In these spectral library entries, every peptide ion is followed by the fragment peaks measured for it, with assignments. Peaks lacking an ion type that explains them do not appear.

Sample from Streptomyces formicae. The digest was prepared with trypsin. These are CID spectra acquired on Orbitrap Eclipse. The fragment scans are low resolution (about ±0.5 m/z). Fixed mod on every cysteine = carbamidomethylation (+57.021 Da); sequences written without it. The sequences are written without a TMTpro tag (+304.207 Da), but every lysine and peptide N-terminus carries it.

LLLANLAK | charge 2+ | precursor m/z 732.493
390.32 199 a1
418.29 680 b1
451.27 798 y1
522.41 698 y2
531.42 951 b2
635.41 294 y3
644.42 739 b3
715.51 621 b4
723.42 334 prec-H2O++
749.49 521 y4
820.52 980 y5
829.45 176 b5
933.59 801 y6
934.47 160 y6 M+1
942.68 756 b6
1013.65 837 b7
1014.70 161 b7 M+1
1046.70 999 y7
1047.68 233 y7 M+1
Estimated confidence: high

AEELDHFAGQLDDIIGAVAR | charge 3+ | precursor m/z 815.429
473.22 285 y5
500.22 999 b6++
573.84 669 b7++
586.36 242 y6
609.31 611 b8++
637.78 189 b9++
699.53 347 y7
701.81 448 b10++
758.88 472 b11++
792.36 307 y15++
862.44 892 b5
863.42 452 b5 M+1
873.87 546 b13++
929.53 614 y9
986.91 314 b15++
999.46 224 b6
1015.39 197 b16++
1042.51 589 y10
1043.53 435 y10 M+1
1050.98 253 b17++
1227.67 673 y12
1298.66 731 y13
Estimated confidence: high

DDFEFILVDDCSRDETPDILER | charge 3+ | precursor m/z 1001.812
530.28 305 y4
745.88 312 y12++
803.40 999 y13++
811.39 92 b4
843.49 134 y7
860.81 141 y14++
958.45 118 b5
967.04 94 y16++
972.54 101 y8
1071.49 207 b6
1081.48 69 b15++
1184.55 162 b7
1235.56 128 y20++
1237.55 499 b18++
1283.65 248 b8
1284.59 80 b8 M+1
1293.08 149 y21++
1398.69 502 b9
1399.75 234 b9 M+1
1415.58 145 b21++
1513.75 175 b10
Estimated confidence: high

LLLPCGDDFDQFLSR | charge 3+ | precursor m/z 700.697
451.33 142 b5++
522.33 61 y4
531.43 71 b2
600.18 107 y10++
644.48 956 b3
645.43 179 b3 M+1
650.32 161 y5
719.77 108 y12-H2O++
728.81 999 y12++
765.36 81 y6
863.34 69 b12++
912.51 74 y7
919.91 66 b13++
Estimated confidence: high